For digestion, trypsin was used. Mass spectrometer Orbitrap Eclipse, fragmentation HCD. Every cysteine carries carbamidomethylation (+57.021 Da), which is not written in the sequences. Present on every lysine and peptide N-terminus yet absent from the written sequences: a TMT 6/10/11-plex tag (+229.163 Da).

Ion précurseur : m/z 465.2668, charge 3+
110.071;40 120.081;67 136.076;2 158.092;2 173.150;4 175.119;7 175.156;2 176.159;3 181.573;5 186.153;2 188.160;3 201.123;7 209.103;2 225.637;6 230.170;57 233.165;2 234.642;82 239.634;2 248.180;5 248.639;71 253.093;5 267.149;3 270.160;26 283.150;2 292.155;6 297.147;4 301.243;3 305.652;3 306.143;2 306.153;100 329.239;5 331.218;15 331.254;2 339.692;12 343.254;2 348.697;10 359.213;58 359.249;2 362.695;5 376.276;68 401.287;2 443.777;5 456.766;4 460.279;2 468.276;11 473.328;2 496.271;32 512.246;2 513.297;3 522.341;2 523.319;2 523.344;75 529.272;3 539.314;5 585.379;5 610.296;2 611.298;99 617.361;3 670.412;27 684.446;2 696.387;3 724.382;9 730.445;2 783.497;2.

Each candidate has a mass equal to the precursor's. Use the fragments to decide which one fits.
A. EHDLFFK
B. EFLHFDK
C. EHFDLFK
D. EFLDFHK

Answer: A
Matching the b and y ions to the spectrum gives 11 for A, 2 for B, 5 for C and 2 for D.

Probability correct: 0.99
What each peak is:
110.071,imm. H
120.081,imm. F
230.170,intact tag
239.634,b(2)-H2O++
248.639,b(2)++
253.093,internal-HD
297.147,b(3)-H2O++
306.153,b(3)++
331.218,a(1)
359.213,b(1)
359.249,y(1)-NH3
362.695,b(4)++
376.276,y(1)
468.276,a(2)
496.271,b(2)
523.344,y(2)
611.298,b(3)
670.412,y(3)
696.387,a(4)
724.382,b(4)
783.497,y(4)